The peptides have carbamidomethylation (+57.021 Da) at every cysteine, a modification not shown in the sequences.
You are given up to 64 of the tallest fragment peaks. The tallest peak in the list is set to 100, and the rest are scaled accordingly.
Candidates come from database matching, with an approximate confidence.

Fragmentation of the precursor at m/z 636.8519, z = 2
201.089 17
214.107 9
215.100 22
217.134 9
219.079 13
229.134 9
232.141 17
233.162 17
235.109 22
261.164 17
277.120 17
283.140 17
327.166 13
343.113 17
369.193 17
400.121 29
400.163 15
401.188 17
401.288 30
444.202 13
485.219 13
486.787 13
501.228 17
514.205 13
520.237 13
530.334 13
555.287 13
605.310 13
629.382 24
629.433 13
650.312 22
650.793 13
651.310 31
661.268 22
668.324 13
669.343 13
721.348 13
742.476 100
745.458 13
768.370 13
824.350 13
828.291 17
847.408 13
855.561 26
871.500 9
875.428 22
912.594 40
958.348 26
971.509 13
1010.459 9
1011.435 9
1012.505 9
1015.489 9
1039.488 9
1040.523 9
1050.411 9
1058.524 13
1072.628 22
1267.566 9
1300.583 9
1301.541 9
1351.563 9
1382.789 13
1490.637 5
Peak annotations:
401.288  y3+
530.334  y4+
742.476  y6+
855.561  y7+
912.594  y8+
1072.628  y9+
201.089  b2+
343.113  b3-H2O+
Best hit: EACGIIVELIR, probability 99%
Modifications: only the fixed ones
Matched intensity: 25%
Bonds covered: 6 of 10
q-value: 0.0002

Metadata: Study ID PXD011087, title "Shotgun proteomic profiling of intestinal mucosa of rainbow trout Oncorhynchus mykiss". Sampled organism(s): Oncorhynchus mykiss. Experimental condition: material: posterior intestinal mucosa; treatment: Yersinia ruckeri biotype 2 (A7959-11) bath exposure; time: 3 days post exposure; extract: FASP tryptic digest. Digestion protease: trypsin. Run on TripleTOF 5600.